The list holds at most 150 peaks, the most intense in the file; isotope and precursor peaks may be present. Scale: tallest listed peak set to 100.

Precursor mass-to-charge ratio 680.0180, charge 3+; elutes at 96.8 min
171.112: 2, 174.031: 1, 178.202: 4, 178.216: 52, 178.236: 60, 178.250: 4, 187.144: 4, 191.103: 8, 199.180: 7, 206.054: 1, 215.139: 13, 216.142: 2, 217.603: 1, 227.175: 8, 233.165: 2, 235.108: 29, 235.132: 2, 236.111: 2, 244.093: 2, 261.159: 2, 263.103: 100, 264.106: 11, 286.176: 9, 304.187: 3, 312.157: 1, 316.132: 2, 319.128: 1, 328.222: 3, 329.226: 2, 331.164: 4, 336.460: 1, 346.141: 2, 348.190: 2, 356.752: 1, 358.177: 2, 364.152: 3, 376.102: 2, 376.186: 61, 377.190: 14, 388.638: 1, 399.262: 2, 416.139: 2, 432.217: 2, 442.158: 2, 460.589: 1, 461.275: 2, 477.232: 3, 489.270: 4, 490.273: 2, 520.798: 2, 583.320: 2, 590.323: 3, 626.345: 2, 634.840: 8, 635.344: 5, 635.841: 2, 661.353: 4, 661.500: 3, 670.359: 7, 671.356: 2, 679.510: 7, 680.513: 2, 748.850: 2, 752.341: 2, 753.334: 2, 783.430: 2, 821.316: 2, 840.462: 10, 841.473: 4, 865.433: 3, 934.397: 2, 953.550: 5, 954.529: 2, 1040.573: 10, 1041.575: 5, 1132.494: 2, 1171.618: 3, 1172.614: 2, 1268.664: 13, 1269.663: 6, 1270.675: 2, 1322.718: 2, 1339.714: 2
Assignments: 171.112 = b_2; 520.798 = y_10++; 583.320 = y_5; 634.840 = y_12++; 635.344 = y_12++ 13C; 635.841 = y_12++ 13C2; 661.353 = y_13-H2O++; 670.359 = y_6; 752.341 = b_8-H2O; 753.334 = b_8-NH3; 783.430 = y_7; 840.462 = y_8; 841.473 = y_8 13C; 953.550 = y_9; 1040.573 = y_10; 1041.575 = y_10 13C; 1171.618 = y_11; 1172.614 = y_11 13C; 1268.664 = y_12; 1269.663 = y_12 13C; 1270.675 = y_12 13C2; 1339.714 = y_13
Proposed peptides:
* GLGDQDLAPMSLGLSHSLAR (0.90)
Monoisotopic mass: 2037.0313 Da
Bond coverage: 10 of 19
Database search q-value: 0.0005
Protein match: Probable nucleolar protein 5-2 (NOP5-2, Q9MAB3)
Protein positions: 128-147
Organism: Arabidopsis thaliana
Cleavage: one end was not made by the enzyme
Stretches of unproven order: G1-L2, G3-L7, H16-R20

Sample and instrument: The specimen is from Arabidopsis thaliana. Protease for the digest: trypsin. For these spectra the fragmentation method was HCD.